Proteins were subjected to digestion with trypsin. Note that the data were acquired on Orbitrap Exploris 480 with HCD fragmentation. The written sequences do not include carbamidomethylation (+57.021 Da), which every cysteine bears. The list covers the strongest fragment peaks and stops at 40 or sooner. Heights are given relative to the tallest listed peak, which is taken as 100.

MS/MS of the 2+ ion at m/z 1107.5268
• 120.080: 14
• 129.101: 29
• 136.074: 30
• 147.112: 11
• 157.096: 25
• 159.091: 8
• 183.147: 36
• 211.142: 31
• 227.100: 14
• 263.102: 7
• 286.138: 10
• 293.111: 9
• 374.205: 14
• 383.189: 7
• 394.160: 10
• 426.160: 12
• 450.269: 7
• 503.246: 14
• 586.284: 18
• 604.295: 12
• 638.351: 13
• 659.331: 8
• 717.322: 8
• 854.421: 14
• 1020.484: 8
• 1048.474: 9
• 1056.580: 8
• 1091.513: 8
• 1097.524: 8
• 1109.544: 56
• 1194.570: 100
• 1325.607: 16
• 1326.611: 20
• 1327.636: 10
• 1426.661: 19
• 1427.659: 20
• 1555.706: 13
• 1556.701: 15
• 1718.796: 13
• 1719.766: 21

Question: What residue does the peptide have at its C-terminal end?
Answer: The residue is lysine (K).

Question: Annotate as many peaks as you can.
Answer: y11 (1194.570); int. PI-CO (183.147); int. PI (211.142); immonium Y (136.074); a2 (129.101); b2 (157.096); y12 13C (1326.611); y13 13C (1427.659); y13 (1426.661); y12 (1325.607); y14 13C (1556.701); int. EP (227.100); y8 (854.421); int. PIY (374.205); int. EPIY (503.246); immonium F (120.080); y14 (1555.706); y6 (638.351); int. PIYET (604.295); y1 (147.112); int. YET (394.160); b3 (286.138); int. YE (293.111); y10 (1097.524); immonium W (159.091); b6 (659.331); b9 (1020.484); y4 (450.269); b4 (383.189)

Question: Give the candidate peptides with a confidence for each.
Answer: GVEPIYETMPGWSESTFGVK
Assignment confidence: near certain, 99%

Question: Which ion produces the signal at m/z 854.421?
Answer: The ion observed at m/z 854.421 is y8. It represents the last 8 residues (SESTFGVK), charge 1+.

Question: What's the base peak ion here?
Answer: m/z 1194.570 is identified as y11, representing the last 11 residues (PGWSESTFGVK), charge 1+.

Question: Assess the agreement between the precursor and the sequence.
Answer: Computed m/z 1107.5248, giving +1.8 ppm error.

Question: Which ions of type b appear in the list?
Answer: b2, b3, b4, b6 and b9.